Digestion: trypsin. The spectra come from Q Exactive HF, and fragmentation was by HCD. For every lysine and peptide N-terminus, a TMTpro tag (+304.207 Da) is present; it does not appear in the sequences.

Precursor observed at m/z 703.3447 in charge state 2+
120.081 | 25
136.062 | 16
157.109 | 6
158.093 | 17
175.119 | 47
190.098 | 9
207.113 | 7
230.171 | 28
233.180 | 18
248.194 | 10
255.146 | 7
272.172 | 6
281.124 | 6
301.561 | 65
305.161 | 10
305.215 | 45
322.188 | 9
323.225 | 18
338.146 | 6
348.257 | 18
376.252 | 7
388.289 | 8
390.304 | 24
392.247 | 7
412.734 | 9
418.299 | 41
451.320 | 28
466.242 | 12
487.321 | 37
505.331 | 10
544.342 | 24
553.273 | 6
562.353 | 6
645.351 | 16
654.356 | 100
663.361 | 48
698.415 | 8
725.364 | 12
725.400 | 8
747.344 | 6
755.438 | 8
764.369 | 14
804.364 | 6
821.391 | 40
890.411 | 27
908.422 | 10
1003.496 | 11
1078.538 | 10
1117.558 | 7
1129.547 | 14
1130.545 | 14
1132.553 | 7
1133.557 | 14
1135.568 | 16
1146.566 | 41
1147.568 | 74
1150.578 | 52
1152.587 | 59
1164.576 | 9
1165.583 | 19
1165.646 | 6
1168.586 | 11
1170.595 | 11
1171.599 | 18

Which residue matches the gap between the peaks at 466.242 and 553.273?
Taking the difference yields 87.031, in agreement with serine (S), residue mass 87.032.

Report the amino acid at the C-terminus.
R = arginine.

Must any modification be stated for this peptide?
Yes. Modification entry: phosphorylation on S2.

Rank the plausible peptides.
LS[Phospho]GPGGSGSFR
Confidence: near certain, 99%

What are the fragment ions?
imm F = 120.081, y1-H2O = 157.109, y1-NH3 = 158.093, y1 = 175.119, y2-NH3 = 305.161, whole tag = 305.215, y2 = 322.188, a1 = 390.304, b1 = 418.299, y4 = 466.242, b2-H3PO4 = 487.321, b3-H3PO4 = 544.342, y5 = 553.273, precursor-H3PO4 2+ = 654.356, b5-H3PO4 = 698.415, y8-NH3 = 747.344, b6-H3PO4 = 755.438, y8 = 764.369, y9-NH3 = 804.364, y9 = 821.391, y10-H3PO4 = 890.411

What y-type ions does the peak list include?
y1, y2, y4, y5, y8 and y9.

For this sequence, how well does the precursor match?
The error is +1.8 ppm, given a calculated m/z of 703.3434.